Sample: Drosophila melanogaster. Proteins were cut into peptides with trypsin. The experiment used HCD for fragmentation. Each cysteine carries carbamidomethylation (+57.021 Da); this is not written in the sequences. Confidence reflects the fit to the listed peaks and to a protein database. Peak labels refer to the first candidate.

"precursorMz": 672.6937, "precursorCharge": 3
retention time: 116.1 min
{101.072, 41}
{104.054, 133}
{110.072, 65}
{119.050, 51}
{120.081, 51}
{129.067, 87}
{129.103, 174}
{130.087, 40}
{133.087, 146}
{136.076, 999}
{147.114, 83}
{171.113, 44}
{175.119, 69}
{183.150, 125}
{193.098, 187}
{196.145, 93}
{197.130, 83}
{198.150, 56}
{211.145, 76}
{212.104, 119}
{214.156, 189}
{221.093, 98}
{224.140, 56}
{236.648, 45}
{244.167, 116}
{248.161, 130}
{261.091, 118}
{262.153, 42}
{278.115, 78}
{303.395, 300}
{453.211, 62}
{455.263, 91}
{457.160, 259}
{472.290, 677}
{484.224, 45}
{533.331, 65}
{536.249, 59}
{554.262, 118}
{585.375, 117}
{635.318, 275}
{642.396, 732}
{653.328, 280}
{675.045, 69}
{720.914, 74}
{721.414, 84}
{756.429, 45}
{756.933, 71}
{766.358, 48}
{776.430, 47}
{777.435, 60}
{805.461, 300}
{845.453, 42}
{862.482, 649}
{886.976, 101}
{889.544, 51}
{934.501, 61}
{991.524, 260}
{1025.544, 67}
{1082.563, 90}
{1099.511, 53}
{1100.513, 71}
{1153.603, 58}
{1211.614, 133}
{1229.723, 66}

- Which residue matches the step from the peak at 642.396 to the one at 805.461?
  With a residue mass of 163.063, tyrosine (Y) matches the gap of 163.065.

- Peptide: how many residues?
  The peptide is 19 residues long.

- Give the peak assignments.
  y1 +R at 175.119; y2 +S at 262.153; y4 +PI at 472.290; y4 2+ at 236.648; y5 +L at 585.375; y6 +G at 642.396; y7 +Y at 805.461; y8 +G at 862.482; y9 +Y at 1025.544; y10 +G at 1082.563; y11 +A at 1153.603; b4 at 453.211; b5 +T at 554.262; b6 +V at 653.328; b9 +PLA at 934.501; b10 +G at 991.524; b12 +YG at 1211.614; y4-NH3 at 455.263; b5-H2O at 536.249; b6-H2O at 635.318; b8-H2O at 845.453; int(AG-CO) at 101.072; int(AG) at 129.067; int(GL) at 171.113; int(PL-CO) at 183.150; int(GY-CO) at 193.098; int(VP) at 197.130; int(PL) at 211.145; int(GY) at 221.093; int(GYG) at 278.115; immonium H at 110.072; immonium Y at 136.076

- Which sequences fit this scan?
  SDLHTVPLAGYGYGLPISR - near certain, 99%

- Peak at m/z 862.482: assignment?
  The ion at m/z 862.482 is y8, corresponding to the last 8 residues (GYGLPISR), charge 1+.

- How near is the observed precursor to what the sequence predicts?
  By calculation the m/z is 672.6898, which means an error of +5.8 ppm.

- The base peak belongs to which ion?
  That's immonium Y at m/z 136.076, in other words the immonium ion of tyrosine.